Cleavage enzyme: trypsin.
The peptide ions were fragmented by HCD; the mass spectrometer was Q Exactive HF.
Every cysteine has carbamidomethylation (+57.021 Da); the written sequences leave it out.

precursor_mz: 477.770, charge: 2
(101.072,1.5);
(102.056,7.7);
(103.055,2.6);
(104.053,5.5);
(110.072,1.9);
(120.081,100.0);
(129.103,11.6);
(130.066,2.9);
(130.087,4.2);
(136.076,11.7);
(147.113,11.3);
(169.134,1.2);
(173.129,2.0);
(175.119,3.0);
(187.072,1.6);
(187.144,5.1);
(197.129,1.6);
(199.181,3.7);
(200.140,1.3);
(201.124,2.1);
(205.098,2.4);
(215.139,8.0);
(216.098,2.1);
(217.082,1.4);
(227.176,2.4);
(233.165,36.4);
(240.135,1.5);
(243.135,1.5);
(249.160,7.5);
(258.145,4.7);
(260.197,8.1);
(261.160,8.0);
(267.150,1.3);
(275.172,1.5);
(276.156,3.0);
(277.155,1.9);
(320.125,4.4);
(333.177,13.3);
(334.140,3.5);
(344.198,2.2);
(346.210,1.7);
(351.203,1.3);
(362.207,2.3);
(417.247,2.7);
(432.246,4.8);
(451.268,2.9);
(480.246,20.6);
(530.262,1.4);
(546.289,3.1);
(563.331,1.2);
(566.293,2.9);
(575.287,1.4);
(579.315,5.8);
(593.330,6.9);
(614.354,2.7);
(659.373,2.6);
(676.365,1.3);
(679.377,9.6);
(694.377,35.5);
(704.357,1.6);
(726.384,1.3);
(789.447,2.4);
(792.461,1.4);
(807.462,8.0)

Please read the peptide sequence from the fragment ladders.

Neutral mass 953.525 Da (precursor m/z 477.770, 2+).

Beginning at water plus a proton (19.018), read the y ions from the C-terminus:
y1 147.113: +128.095 = K
y2 276.156: +129.043 = E
y3 333.177: +57.021 = G
y4 480.246: +147.069 = F
y5 593.330: +113.084 = L/I
y6 694.377: +101.047 = T
y7 807.462: +113.085 = L/I
MH+ minus the last y ion: 147.07 = F

b-ion ladder, read starting at the N-terminus, from a single proton (1.007):
b2 261.160: +260.153 = a gap that could be F + L/I
b3 362.207: +101.047 = T
b(n) 679.377: +317.170 = a gap that this step does not resolve
From the end of the b ladder to the whole peptide (MH+, less water): 257.15 = a gap that could be E + K, or R + T

FLTLFGEK matches; calculated mass 953.522 Da. The steps do not tell L from I, so the letters chosen there are not shown by the ladders.

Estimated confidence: confident
Explained peaks:
immonium E: 102.056
immonium F: 120.081
y1-H2O: 129.103
y1-NH3: 130.087
y1: 147.113
int(GE): 187.072
int(LT-CO): 187.144
int(LT-H2O): 197.129
int(FG): 205.098
int(LT): 215.139
a2: 233.165
y2-H2O: 258.145
b2: 261.160
y2: 276.156
y3: 333.177
int(FGE): 334.140
b3-H2O: 344.198
b3: 362.207
y4: 480.246
y5: 593.330
y6-H2O: 676.365
b6: 679.377
y6: 694.377
y7-H2O: 789.447
y7: 807.462